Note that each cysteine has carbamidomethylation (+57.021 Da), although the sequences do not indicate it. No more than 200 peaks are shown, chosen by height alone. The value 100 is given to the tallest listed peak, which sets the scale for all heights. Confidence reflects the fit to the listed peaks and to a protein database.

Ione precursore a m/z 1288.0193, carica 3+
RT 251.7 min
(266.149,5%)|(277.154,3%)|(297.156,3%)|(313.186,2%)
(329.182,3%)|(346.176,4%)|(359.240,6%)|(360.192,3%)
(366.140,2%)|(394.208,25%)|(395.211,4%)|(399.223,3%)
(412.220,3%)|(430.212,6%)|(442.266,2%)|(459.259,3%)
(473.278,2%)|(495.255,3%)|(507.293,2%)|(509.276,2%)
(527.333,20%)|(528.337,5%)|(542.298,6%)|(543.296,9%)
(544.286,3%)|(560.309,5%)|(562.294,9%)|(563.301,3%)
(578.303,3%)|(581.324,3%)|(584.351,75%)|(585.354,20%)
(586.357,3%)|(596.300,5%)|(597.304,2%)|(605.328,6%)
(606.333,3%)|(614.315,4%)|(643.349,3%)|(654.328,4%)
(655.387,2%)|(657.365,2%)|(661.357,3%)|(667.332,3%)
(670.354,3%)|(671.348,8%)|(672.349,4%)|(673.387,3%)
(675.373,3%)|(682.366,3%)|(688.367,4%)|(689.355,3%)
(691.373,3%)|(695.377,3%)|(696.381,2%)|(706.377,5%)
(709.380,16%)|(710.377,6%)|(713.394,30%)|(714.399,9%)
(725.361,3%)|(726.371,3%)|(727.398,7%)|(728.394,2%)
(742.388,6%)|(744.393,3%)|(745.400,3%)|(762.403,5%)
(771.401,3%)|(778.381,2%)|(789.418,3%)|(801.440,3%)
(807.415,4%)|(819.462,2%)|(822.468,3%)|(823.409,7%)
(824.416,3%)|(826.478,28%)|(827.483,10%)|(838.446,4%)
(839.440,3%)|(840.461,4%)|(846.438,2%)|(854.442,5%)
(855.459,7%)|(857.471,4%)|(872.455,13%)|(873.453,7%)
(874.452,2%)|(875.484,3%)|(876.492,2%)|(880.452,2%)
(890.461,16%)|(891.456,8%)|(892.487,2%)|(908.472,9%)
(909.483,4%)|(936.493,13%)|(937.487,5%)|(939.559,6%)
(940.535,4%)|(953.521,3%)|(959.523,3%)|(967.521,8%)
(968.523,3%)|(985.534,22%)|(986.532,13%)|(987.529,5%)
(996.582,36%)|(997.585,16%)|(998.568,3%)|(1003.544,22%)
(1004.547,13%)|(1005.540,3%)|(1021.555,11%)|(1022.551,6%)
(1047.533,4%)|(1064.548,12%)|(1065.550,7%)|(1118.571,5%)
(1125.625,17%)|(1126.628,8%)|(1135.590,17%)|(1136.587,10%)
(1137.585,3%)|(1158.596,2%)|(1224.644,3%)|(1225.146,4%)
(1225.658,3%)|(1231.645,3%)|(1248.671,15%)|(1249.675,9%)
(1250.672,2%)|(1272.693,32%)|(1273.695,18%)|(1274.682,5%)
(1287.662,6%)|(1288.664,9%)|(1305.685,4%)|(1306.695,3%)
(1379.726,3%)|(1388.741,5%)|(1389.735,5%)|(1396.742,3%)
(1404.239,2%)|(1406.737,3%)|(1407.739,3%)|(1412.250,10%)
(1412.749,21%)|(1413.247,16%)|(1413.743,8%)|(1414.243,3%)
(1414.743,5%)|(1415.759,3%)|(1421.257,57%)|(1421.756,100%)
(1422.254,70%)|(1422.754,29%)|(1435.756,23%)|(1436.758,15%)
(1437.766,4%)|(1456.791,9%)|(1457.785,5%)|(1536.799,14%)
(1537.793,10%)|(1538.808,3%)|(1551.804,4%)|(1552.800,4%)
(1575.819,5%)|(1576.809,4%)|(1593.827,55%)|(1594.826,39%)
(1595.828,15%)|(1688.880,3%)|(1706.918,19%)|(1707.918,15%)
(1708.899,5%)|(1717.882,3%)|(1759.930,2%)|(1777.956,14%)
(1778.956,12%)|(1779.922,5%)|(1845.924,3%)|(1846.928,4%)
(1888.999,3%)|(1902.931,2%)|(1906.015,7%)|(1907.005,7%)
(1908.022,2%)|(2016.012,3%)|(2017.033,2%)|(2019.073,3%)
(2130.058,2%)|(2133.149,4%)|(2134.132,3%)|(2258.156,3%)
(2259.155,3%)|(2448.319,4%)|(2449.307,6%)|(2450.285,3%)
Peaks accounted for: y3 +LAR = 359.240 | y5 +PA = 527.333 | y6 +G = 584.351 | y7 +E = 713.394 | y8 +L = 826.478 | y9 +L = 939.559 | y10 +G = 996.582 | y11 +E = 1125.625 | y12 +F = 1272.693 | y13 +Y = 1435.756 | y14 +T = 1536.799 | y15 +G = 1593.827 | y16 +L = 1706.918 | y17 +A = 1777.956 | y18 +Q = 1906.015 | y19 +L = 2019.073 | y20 +N = 2133.149 | y23++ +PAF = 1224.644 | y27++ = 1421.257 | b2 +YL = 277.154 | b5 +SLQ = 605.328 | b6 +T = 706.377 | b8 +TT = 908.472 | b9 +L = 1021.555 | y7-H2O = 695.377 | y13-H2O++ = 709.380 | y15-H2O = 1575.819 | y17-H2O = 1759.930 | y27-H2O++ = 1412.250 | b3-H2O = 346.176 | b4-H2O = 459.259 | b6-H2O = 688.367 | b6-NH3 = 689.355 | b7-H2O = 789.418 | b8-H2O = 890.461 | b9-H2O = 1003.544 | b13-H2O = 1396.742 | internal PPA = 266.149 | internal PAQ = 297.156 | internal LQA = 313.186 | internal SLQ = 329.182 | internal PPAQ = 394.208 | internal LSLQ = 442.266 | internal PAFNL = 543.296 | internal PPAQPA = 562.294 | internal PAFNLQ = 671.348 | internal PPAQ iso1 = 395.211 | y5 iso1 = 528.337 | internal PPAQPA iso1 = 563.301 | y6 iso1 = 585.354 | y6 iso2 = 586.357 | b5 iso1 = 606.333 | internal PAFNLQ iso1 = 672.349 | y7-H2O iso1 = 696.381 | y7 iso1 = 714.399 | y8 iso1 = 827.483 | b8-H2O iso1 = 891.456 | b8 iso1 = 909.483 | y10 iso1 = 997.585 | b9-H2O iso1 = 1004.547 | b9 iso1 = 1022.551 | y11 iso1 = 1126.628 | y23++ iso1 = 1225.146 | y23++ iso2 = 1225.658 | y12 iso1 = 1273.695 | y27-H2O++ iso1 = 1412.749 | y27-H2O++ iso2 = 1413.247 | y27-H2O++ iso3 = 1413.743 | y27++ iso1 = 1421.756 | y27++ iso2 = 1422.254 | y27++ iso3 = 1422.754 | y13 iso1 = 1436.758 | y13 iso2 = 1437.766 | y14 iso1 = 1537.793 | y14 iso2 = 1538.808 | y15-H2O iso1 = 1576.809 | y15 iso1 = 1594.826 | y15 iso2 = 1595.828 | y16 iso1 = 1707.918 | y17 iso1 = 1778.956 | y18 iso1 = 1907.005 | y18 iso2 = 1908.022
Putative peptide: YLSLQTTTLPPAQPAFNLQALGTYFEGLLEGPALAR
Assignment confidence: 99%
Not ruled out: none in contention
Molecular formula: C179H277N43O52; Precursor mass error: +0.2 ppm; Species: Homo sapiens; Precursor neutral mass: 3861.036 Da

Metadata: The sample material stems from Homo sapiens. Recorded for this sample: material: high-grade serous ovarian tumour tissue; clinical group: high-grade serous ovarian cancer. Digestion protease: trypsin. Which fragmentation method? HCD.